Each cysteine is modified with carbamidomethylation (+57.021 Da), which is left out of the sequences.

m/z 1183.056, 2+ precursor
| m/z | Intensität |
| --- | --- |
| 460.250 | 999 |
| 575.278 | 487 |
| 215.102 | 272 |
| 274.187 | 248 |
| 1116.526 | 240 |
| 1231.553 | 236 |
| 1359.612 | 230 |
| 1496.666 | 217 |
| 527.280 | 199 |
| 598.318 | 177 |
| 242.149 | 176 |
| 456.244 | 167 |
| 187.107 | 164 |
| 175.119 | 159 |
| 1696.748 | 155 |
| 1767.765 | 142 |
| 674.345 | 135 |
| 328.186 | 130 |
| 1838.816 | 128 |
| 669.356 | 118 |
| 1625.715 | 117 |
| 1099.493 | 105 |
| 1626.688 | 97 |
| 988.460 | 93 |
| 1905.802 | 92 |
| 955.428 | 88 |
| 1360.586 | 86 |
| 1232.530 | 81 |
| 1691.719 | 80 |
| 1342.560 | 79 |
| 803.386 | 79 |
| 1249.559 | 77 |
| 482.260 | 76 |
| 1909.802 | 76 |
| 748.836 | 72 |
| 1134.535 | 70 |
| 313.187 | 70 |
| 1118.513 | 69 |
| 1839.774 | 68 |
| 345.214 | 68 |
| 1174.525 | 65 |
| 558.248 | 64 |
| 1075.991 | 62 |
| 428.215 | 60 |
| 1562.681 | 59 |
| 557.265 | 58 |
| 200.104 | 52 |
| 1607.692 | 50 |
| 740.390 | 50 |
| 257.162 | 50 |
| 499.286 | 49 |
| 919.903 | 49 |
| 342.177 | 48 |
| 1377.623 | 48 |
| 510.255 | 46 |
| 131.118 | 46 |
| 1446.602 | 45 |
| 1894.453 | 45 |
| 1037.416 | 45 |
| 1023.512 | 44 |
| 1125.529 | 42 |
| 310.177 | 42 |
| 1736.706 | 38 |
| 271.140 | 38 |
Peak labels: 175.119 y1; 274.187 y2; 460.250 y4; 575.278 y5; 674.345 y6; 803.386 y7; 988.460 y9; 1116.526 y10; 1231.553 y11; 1359.612 y12; 1496.666 y13; 748.836 y13^2; 1625.715 y14; 1696.748 y15; 1767.765 y16; 1838.816 y17; 919.903 y17^2; 955.428 y18^2; 1075.991 y20^2; 1125.529 y21^2; 215.102 b2; 328.186 b3; 456.244 b4; 527.280 b5; 598.318 b6; 669.356 b7; 740.390 b8; 1134.535 b11; 1249.559 b12; 1377.623 b13; 257.162 y2-NH3; 557.265 y5-H2O; 558.248 y5-NH3; 1099.493 y10-NH3; 1607.692 y14-H2O; 310.177 b3-H2O; 510.255 b5-NH3; 187.107 a2; 499.286 a5; 1174.525 precursor-NH3^2; 200.104 internal-QA; 242.149 internal-LQ; 271.140 internal-QAA; 313.187 internal-LQA; 342.177 internal-QAAA
Interpretation: DVLQAAAAEHQDQGQEVN(deam)GEVR
Reliability: high, 99%
Other contenders: n/a
Mods: deamidation on N18 | Elemental formula: C96H153N31O39 | Calculated monoisotopic mass: 2364.0942 Da | Source protein: Golgin subfamily A member 3 (GOLGA3, Q08378) | Position in protein: 363-384 | Protein's organism: Homo sapiens | Order taken from the database: G14-Q15, G19-E20

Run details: Biological source: Homo sapiens. Sample details: clinical group: histologically normal; time: adult; material: B cells; extract: basic reversed-phase peptide fractionation; method: basic reversed-phase fractionation, LTQ Orbitrap Elite; fraction: 16. Protein digestion was performed with trypsin. Spectra were acquired by HCD fragmentation.